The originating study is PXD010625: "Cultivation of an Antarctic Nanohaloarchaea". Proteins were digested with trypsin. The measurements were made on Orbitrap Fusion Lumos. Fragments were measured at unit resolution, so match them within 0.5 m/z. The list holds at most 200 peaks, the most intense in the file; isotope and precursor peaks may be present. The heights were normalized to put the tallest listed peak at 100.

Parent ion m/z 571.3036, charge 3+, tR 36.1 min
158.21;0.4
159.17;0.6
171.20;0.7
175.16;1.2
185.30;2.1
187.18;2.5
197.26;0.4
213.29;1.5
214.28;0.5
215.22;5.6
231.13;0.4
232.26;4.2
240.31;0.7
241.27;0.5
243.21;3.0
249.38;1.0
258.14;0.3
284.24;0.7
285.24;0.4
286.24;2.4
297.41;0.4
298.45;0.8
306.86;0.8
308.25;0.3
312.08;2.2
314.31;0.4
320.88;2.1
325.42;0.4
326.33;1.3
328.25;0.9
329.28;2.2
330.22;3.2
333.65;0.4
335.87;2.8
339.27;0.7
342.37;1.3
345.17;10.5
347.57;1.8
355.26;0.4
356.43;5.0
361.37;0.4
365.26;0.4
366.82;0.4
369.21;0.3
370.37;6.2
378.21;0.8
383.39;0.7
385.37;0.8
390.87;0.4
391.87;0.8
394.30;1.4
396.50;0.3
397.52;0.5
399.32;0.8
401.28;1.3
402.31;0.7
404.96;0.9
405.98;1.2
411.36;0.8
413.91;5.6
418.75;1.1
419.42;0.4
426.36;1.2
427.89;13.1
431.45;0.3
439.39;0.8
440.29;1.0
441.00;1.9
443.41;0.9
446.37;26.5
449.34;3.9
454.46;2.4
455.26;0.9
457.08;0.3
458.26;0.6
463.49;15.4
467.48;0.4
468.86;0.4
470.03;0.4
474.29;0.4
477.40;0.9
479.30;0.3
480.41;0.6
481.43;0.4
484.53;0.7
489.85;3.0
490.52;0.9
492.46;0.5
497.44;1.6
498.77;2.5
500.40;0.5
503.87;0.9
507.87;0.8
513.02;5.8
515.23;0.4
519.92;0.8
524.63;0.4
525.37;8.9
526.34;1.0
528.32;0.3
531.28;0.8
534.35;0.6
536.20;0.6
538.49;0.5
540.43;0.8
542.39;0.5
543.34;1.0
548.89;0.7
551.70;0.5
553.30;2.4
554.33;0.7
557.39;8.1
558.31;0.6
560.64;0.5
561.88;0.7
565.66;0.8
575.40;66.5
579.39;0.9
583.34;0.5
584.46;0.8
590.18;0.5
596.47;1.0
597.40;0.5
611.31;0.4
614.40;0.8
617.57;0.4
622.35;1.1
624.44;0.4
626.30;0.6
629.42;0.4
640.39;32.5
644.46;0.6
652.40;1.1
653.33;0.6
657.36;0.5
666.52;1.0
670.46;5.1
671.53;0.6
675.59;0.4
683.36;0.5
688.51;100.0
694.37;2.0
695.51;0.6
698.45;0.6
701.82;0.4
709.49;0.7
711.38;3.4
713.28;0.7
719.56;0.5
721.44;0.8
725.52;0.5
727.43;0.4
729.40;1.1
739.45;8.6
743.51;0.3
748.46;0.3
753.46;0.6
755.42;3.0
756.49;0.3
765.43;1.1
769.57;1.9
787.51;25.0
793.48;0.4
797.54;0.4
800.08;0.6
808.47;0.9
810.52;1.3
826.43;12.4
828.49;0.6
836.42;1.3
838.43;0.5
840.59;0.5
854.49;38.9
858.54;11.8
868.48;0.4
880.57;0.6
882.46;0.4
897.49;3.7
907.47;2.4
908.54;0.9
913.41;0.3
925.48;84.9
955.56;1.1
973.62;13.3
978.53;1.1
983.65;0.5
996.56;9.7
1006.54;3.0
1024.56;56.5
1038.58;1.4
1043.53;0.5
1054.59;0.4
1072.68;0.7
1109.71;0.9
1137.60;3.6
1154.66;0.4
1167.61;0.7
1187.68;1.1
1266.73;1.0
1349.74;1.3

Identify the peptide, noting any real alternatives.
{"GRDPVDVDAVIETIGR": "99%"}

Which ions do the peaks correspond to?
y2-17 215.22
y2 232.26
b6^2+ 320.88
b3 329.28
y3 345.17
b7^2+ 370.37
b8^2+ 427.89
y4 446.37
b9-18^2+ 454.46
b9^2+ 463.49
b10^2+ 513.02
b5 525.37
b5 M+1 526.34
y5-18 557.39
y5-18 M+1 558.31
y5 575.40
b6 640.39
y6-18 670.46
y6-18 M+1 671.53
y6 688.51
b7 739.45
y7 787.51
b8 854.49
y8 858.54
b9-18 907.47
b9-18 M+1 908.54
b9 925.48
y9 973.62
a10 996.56
b10-18 1006.54
b10 1024.56
b11 1137.60

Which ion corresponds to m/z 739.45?
The ion at m/z 739.45 is b7, corresponding to the first 7 residues (GRDPVDV), charge 1+.

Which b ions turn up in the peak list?
b3, b5, b6, b7, b8, b9, b10 and b11.

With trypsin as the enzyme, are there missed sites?
It contains 1, located after R2.

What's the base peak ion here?
The peak at m/z 688.51 comes from y6, that is, the last 6 residues (IETIGR), charge 1+.